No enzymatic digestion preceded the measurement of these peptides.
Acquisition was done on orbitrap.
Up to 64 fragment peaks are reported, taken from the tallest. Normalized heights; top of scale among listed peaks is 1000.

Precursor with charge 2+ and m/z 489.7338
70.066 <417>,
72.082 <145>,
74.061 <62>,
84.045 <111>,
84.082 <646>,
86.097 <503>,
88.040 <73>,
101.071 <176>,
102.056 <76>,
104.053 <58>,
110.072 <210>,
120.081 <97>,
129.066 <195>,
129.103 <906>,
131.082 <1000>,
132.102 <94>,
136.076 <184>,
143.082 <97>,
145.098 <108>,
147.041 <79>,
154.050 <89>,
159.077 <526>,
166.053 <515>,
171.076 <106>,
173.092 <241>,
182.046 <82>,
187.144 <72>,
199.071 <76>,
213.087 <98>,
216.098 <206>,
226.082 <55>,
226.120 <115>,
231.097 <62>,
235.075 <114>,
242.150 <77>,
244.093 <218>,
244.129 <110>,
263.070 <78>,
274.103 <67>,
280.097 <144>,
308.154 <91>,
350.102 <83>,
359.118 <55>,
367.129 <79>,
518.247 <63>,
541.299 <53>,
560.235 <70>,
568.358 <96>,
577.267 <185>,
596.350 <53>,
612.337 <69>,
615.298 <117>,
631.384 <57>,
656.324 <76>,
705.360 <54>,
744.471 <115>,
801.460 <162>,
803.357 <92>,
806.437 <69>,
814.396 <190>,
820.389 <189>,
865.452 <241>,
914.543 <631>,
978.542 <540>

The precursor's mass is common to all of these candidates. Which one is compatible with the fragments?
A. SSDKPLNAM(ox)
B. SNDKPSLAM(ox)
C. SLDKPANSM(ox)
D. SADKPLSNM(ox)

D.

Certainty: 0.99
Fragment annotation: 166.053 [y1], 280.097 [y2], 367.129 [y3], 577.267 [y5], 705.360 [y6], 820.389 [y7], 159.077 [b2], 274.103 [b3], 612.337 [b6], 102.056 [y1-CH4SO], 216.098 [y2-CH4SO], 263.070 [y2-NH3], 350.102 [y3-NH3], 560.235 [y5-NH3], 803.357 [y7-NH3], 131.082 [a2], 70.066 [immonium P], 84.082 [immonium K-NH3], 86.097 [immonium L/I], 88.040 [immonium D], 104.053 [immonium M]